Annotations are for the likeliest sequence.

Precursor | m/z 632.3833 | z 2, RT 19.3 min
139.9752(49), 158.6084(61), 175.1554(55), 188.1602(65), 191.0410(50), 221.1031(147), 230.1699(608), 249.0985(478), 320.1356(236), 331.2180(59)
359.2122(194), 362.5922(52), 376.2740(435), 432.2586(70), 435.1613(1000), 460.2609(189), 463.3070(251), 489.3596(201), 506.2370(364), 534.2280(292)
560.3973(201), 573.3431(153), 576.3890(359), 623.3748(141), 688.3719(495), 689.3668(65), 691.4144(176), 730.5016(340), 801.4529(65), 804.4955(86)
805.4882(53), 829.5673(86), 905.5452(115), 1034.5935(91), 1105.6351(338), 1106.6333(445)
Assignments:
376.2740,y1
463.3070,y2
576.3890,y3
691.4144,y4
804.4955,y5
905.5452,y6
359.2122,b1
460.2609,b2
573.3431,b3
688.3719,b4
801.4529,b5
331.2180,a1
432.2586,a2
623.3748,precursor-H2O 2+
230.1699,whole tag
Proposed sequence: [TMT6plex]-ETIDISK[TMT6plex]
Probability correct: 0.99
Alternative assignments: none
Theoretical neutral mass: 1262.7488 Da
Precursor mass error: +2.6 ppm
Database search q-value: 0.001
From protein: Acetoacetyl-CoA synthetase (AACS, Q5ZLG0)
Measured neutral mass: 1262.752 Da

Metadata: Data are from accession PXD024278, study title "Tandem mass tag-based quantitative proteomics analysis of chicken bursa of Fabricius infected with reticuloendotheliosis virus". Material from Gallus gallus was analysed. Experimental condition: strain: specific-pathogen-free chicken; material: bursa of Fabricius; fraction: 8. Proteins were digested with trypsin. Tandem mass spectra were obtained on Q Exactive Plus by means of HCD fragmentation.